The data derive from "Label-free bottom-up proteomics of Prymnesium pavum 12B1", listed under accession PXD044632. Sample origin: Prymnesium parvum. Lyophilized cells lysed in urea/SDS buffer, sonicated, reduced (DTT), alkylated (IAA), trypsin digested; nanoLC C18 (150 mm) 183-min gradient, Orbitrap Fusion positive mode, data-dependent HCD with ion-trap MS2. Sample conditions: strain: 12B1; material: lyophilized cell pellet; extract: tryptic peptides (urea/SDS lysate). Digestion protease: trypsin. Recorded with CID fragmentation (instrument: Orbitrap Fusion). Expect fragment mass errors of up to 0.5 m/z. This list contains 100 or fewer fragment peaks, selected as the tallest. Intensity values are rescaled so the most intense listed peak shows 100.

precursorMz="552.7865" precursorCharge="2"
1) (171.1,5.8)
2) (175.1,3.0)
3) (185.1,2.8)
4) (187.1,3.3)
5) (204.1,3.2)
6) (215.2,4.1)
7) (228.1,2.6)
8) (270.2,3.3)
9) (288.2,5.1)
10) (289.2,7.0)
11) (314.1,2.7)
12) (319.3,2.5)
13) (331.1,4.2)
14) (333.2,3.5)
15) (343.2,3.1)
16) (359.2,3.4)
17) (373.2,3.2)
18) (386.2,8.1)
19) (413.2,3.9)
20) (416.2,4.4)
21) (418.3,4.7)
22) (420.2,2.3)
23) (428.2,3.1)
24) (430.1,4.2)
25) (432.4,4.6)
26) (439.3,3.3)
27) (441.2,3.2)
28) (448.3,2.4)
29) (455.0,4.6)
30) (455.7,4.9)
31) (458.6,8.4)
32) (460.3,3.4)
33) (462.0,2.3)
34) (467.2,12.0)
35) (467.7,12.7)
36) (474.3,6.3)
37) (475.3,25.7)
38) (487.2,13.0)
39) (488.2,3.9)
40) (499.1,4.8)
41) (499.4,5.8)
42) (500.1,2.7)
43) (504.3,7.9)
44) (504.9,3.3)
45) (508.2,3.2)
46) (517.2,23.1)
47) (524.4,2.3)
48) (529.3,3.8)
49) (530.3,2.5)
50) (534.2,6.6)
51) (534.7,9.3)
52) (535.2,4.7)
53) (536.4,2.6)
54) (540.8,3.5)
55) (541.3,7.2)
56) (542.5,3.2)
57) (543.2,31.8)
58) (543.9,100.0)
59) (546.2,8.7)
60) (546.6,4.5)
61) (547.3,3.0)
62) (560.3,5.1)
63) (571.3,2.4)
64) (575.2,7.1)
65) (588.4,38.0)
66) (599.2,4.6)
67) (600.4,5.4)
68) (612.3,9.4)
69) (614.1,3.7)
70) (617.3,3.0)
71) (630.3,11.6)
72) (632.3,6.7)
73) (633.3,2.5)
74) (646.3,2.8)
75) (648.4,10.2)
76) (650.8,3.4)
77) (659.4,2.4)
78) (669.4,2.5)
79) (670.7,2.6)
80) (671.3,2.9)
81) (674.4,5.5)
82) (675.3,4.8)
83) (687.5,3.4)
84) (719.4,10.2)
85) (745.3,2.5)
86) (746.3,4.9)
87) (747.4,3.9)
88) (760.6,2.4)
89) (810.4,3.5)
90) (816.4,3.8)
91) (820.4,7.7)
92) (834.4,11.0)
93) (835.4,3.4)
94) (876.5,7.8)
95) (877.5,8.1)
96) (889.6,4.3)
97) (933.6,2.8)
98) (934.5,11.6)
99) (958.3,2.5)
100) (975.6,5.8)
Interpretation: GLNTMIGEAAK
Conf.: 99%
Modifications: none
Theoretical neutral mass: 1103.5645 Da
Error: -5.5 ppm
Explained intensity: 42%
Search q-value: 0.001
Source protein: Plasma membrane ATPase (AB1Y20_014485, A0AB34IDV0)
Location: 203-213
Organism: Prymnesium parvum
Precursor neutral mass: 1103.558 Da
Fragment assignments: 171.1 b2 | 289.2 y3 | 386.2 b4 | 418.3 y4 | 467.7 y9++ | 475.3 y5 | 517.2 b5 | 543.9 prec-H2O++ | 571.3 y6-NH3 | 588.4 y6 | 612.3 b6-H2O | 630.3 b6 | 669.4 b7-H2O | 687.5 b7 | 719.4 y7 | 816.4 b8 | 820.4 y8 | 934.5 y9